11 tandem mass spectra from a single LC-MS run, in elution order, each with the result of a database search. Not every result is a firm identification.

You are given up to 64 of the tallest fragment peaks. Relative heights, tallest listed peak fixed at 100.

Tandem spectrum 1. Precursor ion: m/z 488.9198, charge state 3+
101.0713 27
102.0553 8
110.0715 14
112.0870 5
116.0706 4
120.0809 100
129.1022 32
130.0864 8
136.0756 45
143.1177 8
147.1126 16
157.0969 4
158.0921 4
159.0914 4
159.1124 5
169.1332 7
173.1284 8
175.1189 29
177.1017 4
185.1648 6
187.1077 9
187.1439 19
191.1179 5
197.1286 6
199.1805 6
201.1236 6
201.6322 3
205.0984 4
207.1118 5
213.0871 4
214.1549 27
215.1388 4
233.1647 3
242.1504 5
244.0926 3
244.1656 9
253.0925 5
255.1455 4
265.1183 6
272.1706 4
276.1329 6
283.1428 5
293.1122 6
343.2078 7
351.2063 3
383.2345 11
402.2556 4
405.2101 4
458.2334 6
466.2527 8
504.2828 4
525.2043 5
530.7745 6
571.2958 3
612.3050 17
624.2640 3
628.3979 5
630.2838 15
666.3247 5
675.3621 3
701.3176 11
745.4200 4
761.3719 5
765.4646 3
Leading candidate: (+57.02)-ALYETELADARR
Conf.: likely, 70%
Assignments:
101.0713 a1
102.0553 imm. E
112.0870 imm. R-NH3
136.0756 imm. Y
158.0921 y1-NH3
175.1189 y1
201.6322 y3++
214.1549 a2
242.1504 b2
351.2063 y6++
402.2556 y3
405.2101 b3
466.2527 y8++
530.7745 y9++
571.2958 y5-NH3
612.3050 y10++

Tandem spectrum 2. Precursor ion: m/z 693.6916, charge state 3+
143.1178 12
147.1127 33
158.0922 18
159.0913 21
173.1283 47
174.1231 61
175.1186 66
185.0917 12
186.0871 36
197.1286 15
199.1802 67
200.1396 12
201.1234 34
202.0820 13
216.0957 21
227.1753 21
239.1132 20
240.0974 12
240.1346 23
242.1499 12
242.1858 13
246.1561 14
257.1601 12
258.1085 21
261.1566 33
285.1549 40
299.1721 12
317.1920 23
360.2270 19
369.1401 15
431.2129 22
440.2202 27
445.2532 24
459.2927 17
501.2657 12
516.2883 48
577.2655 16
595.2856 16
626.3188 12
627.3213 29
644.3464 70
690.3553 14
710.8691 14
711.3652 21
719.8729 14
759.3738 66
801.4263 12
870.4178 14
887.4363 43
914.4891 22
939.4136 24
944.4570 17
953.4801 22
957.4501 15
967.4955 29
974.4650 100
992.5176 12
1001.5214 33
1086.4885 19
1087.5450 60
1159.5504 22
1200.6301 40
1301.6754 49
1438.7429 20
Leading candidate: (+57.02)-VQEQVHTLLSQDQAQAAR
Conf.: likely, 70%
Assignments:
158.0922 y1-NH3
173.1283 LS-CO internal
175.1186 y1
199.1802 LL-CO internal
201.1234 LS internal
216.0957 SQ internal
227.1753 LL internal
239.1132 HT internal
240.0974 QE-H2O internal
246.1561 y2
257.1601 a2
258.1085 QE internal
285.1549 b2
317.1920 y3
431.2129 b7-H2O++
440.2202 b7++
445.2532 y4
516.2883 y5
627.3213 y6-NH3
644.3464 y6
710.8691 y13-H2O++
711.3652 y13-NH3++
719.8729 y13++
759.3738 y7
870.4178 y8-NH3
887.4363 y8
944.4570 b17-NH3++
953.4801 y17-NH3++
957.4501 y9-NH3
974.4650 y9
992.5176 b8
1087.5450 y10
1200.6301 y11
1301.6754 y12
1438.7429 y13

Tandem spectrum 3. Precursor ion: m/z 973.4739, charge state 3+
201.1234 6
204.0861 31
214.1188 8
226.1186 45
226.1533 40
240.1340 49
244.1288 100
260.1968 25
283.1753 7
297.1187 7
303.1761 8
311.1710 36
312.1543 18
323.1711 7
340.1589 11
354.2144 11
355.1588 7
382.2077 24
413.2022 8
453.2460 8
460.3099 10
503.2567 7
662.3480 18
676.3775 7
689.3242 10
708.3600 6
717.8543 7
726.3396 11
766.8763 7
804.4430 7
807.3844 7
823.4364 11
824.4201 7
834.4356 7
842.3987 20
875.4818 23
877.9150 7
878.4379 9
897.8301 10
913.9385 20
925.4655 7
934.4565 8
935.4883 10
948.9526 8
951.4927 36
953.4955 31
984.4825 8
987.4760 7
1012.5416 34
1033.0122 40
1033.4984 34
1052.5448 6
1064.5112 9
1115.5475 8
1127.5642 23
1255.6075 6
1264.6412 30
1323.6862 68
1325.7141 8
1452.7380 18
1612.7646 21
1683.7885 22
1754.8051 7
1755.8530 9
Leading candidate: KPSVEGQQPAAAAAC(+57.02)EPVDHAQSESILK
Conf.: probable, 90%
Modified residues: carbamidomethylation on C15
Precursor error: -8.3 ppm
Share of listed intensity explained: 60%
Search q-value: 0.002
Assignments:
201.1234 SI internal
214.1188 AAA internal
226.1186 QP internal
226.1533 b2
240.1340 PAA internal
260.1968 y2
311.1710 PAAA internal
312.1543 PVD internal
382.2077 PAAAA internal
413.2022 PSVE internal
453.2460 PAAAAA internal
460.3099 y4
503.2567 b10-NH3++
662.3480 y12++
676.3775 y6
708.3600 b7-H2O
717.8543 y13-H2O++
804.4430 y7
842.3987 y15++
875.4818 y8
877.9150 y16++
934.4565 b9-NH3
948.9526 y18++
951.4927 b9
984.4825 y19++
1012.5416 y9
1033.0122 y20++
1127.5642 y10
1323.6862 y12
1452.7380 y13
1612.7646 y14
1683.7885 y15
1754.8051 y16

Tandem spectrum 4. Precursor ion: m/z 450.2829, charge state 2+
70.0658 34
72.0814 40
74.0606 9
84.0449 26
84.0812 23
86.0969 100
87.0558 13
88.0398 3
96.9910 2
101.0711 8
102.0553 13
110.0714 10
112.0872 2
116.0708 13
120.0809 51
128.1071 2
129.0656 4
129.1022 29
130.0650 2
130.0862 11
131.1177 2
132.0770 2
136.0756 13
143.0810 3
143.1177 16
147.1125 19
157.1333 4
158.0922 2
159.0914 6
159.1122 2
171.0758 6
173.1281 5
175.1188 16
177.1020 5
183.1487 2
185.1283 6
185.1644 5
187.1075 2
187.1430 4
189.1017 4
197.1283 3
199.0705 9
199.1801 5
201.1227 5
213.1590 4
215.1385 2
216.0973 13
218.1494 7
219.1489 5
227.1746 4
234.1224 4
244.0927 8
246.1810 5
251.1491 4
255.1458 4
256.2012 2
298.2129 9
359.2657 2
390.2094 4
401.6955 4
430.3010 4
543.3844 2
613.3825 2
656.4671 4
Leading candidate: (+57.02)-GELLALVK
Conf.: likely, 70%
Assignments:
72.0814 imm. V
84.0449 imm. E-H2O
84.0812 imm. K-NH3
86.0969 imm. L/I
87.0558 a1
102.0553 imm. E
129.1022 y1-H2O
130.0862 y1-NH3
147.1125 y1
216.0973 a2
244.0927 b2
246.1810 y2
298.2129 LLA internal
359.2657 y3
430.3010 y4
543.3844 y5
656.4671 y6

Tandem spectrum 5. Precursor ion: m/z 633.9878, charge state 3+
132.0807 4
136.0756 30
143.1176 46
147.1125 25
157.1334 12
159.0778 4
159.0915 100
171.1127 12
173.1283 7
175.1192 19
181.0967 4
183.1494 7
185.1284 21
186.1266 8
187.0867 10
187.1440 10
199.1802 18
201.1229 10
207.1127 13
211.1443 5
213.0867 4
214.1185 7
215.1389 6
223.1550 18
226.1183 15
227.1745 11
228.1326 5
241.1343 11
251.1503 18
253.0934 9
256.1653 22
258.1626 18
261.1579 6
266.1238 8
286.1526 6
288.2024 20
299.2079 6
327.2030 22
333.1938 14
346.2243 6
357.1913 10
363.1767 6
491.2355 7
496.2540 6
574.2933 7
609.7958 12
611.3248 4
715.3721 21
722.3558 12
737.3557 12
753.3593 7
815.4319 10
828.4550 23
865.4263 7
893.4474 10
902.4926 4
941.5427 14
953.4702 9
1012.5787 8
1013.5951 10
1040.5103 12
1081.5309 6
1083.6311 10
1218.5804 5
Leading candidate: GLWVPQHQSIQEYWK selected as M+1
Conf.: probable, 85%
Modified residues: none
Share of listed intensity explained: 37%
Assignments:
136.0756 imm. Y
143.1176 a2
147.1125 y1
159.0915 imm. W
171.1127 b2
333.1938 y2
357.1913 b3
363.1767 PQH internal
491.2355 PQHQ internal
496.2540 y3
609.7958 y9++
722.3558 y11++
753.3593 y5
953.4702 y7
1081.5309 y8
1218.5804 y9

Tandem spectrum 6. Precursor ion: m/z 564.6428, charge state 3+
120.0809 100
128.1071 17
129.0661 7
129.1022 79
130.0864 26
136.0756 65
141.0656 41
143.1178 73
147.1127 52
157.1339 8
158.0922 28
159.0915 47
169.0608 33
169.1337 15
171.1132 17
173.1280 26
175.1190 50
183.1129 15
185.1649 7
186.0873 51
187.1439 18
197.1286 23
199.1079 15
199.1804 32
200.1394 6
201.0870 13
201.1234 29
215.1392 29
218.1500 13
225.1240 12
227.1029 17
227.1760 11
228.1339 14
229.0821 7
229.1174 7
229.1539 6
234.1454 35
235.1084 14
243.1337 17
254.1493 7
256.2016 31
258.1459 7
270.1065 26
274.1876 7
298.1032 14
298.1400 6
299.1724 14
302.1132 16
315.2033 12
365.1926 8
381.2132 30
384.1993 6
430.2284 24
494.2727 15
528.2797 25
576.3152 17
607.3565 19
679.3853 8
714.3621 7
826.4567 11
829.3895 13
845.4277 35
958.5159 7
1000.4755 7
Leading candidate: (+57.02)-AGLLEPEVFHLNPAK
Conf.: probable, 85%
Modified residues: carbamidomethylation on the N-terminus
Precursor error: +1.4 ppm
Share of listed intensity explained: 32%
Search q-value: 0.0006
Assignments:
120.0809 imm. F
129.0661 b1
129.1022 y1-H2O
130.0864 y1-NH3
147.1127 y1
158.0922 a2
186.0873 b2
200.1394 y2-H2O
201.1234 y2-NH3
218.1500 y2
299.1724 b3
315.2033 y3
365.1926 HLN internal
576.3152 y10++
679.3853 y6
826.4567 y7

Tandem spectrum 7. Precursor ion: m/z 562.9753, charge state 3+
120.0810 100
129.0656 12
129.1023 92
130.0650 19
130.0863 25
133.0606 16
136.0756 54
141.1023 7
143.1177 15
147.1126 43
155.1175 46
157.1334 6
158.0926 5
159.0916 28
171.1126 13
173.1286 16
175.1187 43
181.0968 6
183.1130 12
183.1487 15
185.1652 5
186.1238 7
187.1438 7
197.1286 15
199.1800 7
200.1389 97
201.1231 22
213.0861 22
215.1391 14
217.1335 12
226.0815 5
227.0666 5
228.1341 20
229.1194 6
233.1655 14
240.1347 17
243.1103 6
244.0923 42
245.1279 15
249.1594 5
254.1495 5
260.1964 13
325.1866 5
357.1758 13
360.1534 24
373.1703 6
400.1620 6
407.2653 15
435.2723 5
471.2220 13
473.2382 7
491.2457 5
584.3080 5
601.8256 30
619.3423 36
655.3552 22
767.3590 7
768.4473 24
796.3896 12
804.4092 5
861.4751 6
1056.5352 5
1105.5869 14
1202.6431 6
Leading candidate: (+57.02)-GIEKPPFELPDFIK
Conf.: likely, 75%
Assignments:
120.0810 imm. F
129.1023 y1-H2O
130.0863 y1-NH3
147.1126 y1
200.1389 a2
228.1341 b2
260.1964 y2
357.1758 b3
360.1534 PDF internal
407.2653 y3
471.2220 PPFE internal
473.2382 LPDF internal
584.3080 PPFEL internal
601.8256 y10++
619.3423 y5
861.4751 y7
1105.5869 y9
1202.6431 y10

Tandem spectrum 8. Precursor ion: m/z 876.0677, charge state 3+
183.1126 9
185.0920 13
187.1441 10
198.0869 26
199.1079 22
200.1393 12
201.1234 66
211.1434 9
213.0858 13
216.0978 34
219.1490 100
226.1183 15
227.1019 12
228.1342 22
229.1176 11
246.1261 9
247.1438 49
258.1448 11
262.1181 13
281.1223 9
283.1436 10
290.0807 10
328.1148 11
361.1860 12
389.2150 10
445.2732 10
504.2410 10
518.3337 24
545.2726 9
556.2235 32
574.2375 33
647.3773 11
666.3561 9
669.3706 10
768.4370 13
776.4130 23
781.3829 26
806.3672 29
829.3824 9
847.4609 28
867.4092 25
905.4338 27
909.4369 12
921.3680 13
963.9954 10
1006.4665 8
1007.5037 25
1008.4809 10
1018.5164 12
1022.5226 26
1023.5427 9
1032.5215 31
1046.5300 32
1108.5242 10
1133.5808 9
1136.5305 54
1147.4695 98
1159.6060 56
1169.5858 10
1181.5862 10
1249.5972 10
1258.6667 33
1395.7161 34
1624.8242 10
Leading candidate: DIPPPLIEEAC(+57.02)ELPEC(+57.02)QEDAGNK selected as M+2
Conf.: possible, 60%
Assignments:
201.1234 a2
229.1176 b2
389.2150 y4
504.2410 y5
574.2375 y10++
921.3680 y8
1147.4695 y10

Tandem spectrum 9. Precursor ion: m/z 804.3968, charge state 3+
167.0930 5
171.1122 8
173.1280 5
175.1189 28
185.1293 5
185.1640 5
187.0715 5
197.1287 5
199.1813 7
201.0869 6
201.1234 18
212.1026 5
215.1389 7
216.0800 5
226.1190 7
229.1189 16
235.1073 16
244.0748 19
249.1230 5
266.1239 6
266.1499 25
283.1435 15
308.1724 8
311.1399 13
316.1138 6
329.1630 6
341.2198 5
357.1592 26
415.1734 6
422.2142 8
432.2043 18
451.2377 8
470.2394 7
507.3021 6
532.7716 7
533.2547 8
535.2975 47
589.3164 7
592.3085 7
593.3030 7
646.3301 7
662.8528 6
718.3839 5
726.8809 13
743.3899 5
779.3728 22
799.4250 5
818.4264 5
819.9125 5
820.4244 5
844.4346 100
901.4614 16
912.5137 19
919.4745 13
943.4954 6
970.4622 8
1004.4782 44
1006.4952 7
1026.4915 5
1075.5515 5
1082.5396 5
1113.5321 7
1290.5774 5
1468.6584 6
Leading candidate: (+57.02)-HLGGIPWTYAEDAVPTLTPC(+57.02)R
Conf.: possible, 50%
Other candidates: H(+57.02)LGGIPWTYAEDAVPTLTPC(+57.02)R - unlikely, 20%
Same sequence; the site is what is uncertain.
Assignments for the leading candidate:
167.0930 a1
171.1122 LG internal
175.1189 y1
187.0715 DA internal
197.1287 VP internal
201.0869 AE internal
215.1389 TL internal
235.1073 YA internal
308.1724 b2
316.1138 AED internal
341.2198 LGGI internal
415.1734 y3-NH3
422.2142 b4
432.2043 y3
451.2377 b8-H2O++
507.3021 a5
532.7716 b9-H2O++
533.2547 y4
535.2975 b5
646.3301 y5
818.4264 b7
844.4346 y7
901.4614 b8-H2O
919.4745 b8
943.4954 y8
1082.5396 b9
1468.6584 b13

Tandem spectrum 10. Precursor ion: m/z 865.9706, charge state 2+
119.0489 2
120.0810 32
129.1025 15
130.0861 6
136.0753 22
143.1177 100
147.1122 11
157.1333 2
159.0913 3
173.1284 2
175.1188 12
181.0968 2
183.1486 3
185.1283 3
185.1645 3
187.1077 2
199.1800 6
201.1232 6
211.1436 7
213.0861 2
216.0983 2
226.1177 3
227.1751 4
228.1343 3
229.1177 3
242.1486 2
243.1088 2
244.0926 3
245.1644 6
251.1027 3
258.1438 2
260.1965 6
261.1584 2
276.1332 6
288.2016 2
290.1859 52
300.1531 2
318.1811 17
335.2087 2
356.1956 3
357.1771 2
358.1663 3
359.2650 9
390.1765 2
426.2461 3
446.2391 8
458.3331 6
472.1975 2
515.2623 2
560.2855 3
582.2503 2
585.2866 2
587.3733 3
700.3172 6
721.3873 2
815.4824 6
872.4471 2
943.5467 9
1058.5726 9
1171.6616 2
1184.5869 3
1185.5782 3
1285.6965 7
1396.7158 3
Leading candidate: (+57.02)-IFQNLDGALDEVVLK
Conf.: likely, 75%
Assignments:
120.0810 imm. F
129.1025 y1-H2O
130.0861 y1-NH3
143.1177 a1
147.1122 y1
157.1333 AL-CO internal
185.1283 AL internal
201.1232 LD-CO internal
228.1343 NL internal
229.1177 LD internal
242.1486 GAL internal
243.1088 QN internal
244.0926 DGA internal
260.1965 y2
276.1332 FQ internal
290.1859 a2
300.1531 ALD internal
318.1811 b2
357.1771 LDGA internal
359.2650 y3
390.1765 FQN internal
446.2391 b3
458.3331 y4
560.2855 b4
587.3733 y5
815.4824 y7
943.5467 y9
1058.5726 y10
1171.6616 y11
1285.6965 y12

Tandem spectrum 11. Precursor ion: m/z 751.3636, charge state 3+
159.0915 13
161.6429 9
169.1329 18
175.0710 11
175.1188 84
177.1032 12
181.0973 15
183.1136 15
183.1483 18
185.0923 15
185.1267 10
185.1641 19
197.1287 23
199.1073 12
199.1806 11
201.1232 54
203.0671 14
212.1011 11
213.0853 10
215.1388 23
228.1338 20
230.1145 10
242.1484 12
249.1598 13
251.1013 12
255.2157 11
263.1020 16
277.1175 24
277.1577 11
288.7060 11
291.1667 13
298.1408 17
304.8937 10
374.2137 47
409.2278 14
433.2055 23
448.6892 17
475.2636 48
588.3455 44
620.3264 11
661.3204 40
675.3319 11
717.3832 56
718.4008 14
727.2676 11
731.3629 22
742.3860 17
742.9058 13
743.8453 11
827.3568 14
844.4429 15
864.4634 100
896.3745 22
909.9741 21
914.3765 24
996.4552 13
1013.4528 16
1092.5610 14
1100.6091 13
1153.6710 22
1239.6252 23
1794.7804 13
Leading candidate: (+57.02)-IPESGGDNSVFDIFELTGAAR
Conf.: possible, 55%
Assignments:
175.1188 y1
212.1011 TGA-H2O internal
230.1145 TGA internal
374.2137 y4
475.2636 y5
588.3455 y6
620.3264 y11++
717.3832 y7
827.3568 b8
864.4634 y8
896.3745 b9-H2O
914.3765 b9
1013.4528 b10
1092.5610 y10
1239.6252 y11

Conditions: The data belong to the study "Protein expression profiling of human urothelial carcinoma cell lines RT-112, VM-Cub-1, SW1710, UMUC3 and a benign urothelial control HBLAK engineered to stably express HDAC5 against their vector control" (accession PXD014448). The sample was sourced from Homo sapiens. The sample: strain: HBLAK; material: cultured cells; genotype: empty vector control; health: benign urothelial; medium: CnT-Prime epithelial culture medium. enzyme=trypsin. These are HCD spectra acquired on Q Exactive.